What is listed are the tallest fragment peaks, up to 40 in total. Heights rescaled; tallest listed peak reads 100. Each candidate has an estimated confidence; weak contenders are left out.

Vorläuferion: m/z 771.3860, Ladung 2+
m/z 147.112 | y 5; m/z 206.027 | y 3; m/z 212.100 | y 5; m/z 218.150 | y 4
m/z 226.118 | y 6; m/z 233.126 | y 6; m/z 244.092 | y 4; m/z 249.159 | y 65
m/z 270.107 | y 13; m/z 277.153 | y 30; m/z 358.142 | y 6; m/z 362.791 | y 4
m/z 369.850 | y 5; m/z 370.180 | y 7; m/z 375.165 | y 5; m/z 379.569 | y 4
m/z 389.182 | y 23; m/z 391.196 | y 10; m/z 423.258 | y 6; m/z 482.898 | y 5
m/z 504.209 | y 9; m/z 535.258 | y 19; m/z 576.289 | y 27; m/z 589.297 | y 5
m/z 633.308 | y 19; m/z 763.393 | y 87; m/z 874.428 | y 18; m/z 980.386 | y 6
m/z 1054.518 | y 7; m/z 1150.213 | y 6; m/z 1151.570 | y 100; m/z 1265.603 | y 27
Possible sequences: {"YINPYQPNEYLK": "99%"}
Modified residues: none; Elemental formula: C73H104N16O21; Calculated monoisotopic mass: 1540.7562 Da; Matched intensity: 83%; Cleavages seen: 6 of 11; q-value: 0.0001; Neutral mass: 1540.757 Da; Cleavage: one end was not made by the enzyme; Stretches of unproven order: Y1-I2, Y5-Q6, P7-E9, Y10-L11
Peak assignments: 1151.570: y9 | 763.393: y6 | 249.159: a2 | 277.153: b2 | 576.289: y9++ | 1265.603: y10 | 389.182: int PYQ | 633.308: y10++ | 874.428: y7-NH3 | 391.196: b3 | 504.209: int PNEY | 1054.518: y8 | 226.118: int QP | 423.258: y3 | 212.100: int NP | 375.165: int NPY | 147.112: y1 | 244.092: int NE

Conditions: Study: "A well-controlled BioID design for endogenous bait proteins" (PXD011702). This sample is of Homo sapiens origin. Conditions of this sample: strain: HCT116; material: cells; treatment: doxorubicin and biotin; dose: doxorubicin 1 µM; biotin 50 µM; time: 24 h; medium: McCoy's 5A with dialyzed FBS; extract: streptavidin enrichment of biotinylated proteins. Proteolysis was carried out with trypsin. The experiment used Q Exactive as its mass spectrometer. Fragments with a clear isotope pattern were recalculated as singly charged ions.